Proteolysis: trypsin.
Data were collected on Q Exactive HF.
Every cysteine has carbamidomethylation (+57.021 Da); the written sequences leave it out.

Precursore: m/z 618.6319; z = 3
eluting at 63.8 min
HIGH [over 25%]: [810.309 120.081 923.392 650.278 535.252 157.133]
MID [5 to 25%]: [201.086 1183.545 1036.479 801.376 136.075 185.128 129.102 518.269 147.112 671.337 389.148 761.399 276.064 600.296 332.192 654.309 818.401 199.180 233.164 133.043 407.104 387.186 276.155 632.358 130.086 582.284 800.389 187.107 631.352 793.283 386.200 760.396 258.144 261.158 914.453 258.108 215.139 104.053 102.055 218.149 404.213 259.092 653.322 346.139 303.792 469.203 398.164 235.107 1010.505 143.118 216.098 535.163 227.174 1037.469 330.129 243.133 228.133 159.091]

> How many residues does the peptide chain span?
16 residues in total.

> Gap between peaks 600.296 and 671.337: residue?
With a residue mass of 71.037, alanine (A) matches the gap of 71.041.

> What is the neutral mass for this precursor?
1852.874 Da, where the mass equals 3 times (m/z − 1.00728).

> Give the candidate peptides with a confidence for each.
{"LAAENTAFLLCDMQEK": 0.99}

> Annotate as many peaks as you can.
m/z 102.055: imm. E
m/z 104.053: imm. M
m/z 120.081: imm. F
m/z 129.102: y1-H2O
m/z 130.086: y1-NH3
m/z 133.043: imm. C(cam)
m/z 147.112: y1
m/z 157.133: a2
m/z 185.128: b2
m/z 199.180: LL-CO internal
m/z 201.086: AE internal
m/z 216.098: NT internal
m/z 227.174: LL internal
m/z 233.164: FL-CO internal
m/z 258.108: QE internal
m/z 258.144: y2-H2O
m/z 261.158: FL internal
m/z 276.064: CD internal
m/z 276.155: y2
m/z 386.200: y3-H2O
m/z 387.186: y3-NH3
m/z 389.148: LCD internal
m/z 404.213: y3
m/z 407.104: CDM internal
m/z 535.163: CDMQ internal
m/z 535.252: y4
m/z 582.284: b6-H2O
m/z 600.296: b6
m/z 650.278: y5
m/z 653.322: b7-H2O
m/z 654.309: b7-NH3
m/z 671.337: b7
m/z 793.283: y6-NH3
m/z 800.389: b8-H2O
m/z 801.376: b8-NH3
m/z 810.309: y6
m/z 818.401: b8
m/z 914.453: b9-NH3
m/z 923.392: y7
m/z 1036.479: y8
m/z 1183.545: y9

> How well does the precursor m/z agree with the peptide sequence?
The m/z should be 618.6306 in theory, so the error is +2.1 ppm.

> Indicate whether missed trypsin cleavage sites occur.
Count: 0.

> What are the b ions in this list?
b2, b6, b7 and b8.

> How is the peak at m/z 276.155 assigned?
The annotation at m/z 276.155 is y2, which stands for the last 2 residues (EK), charge 1+.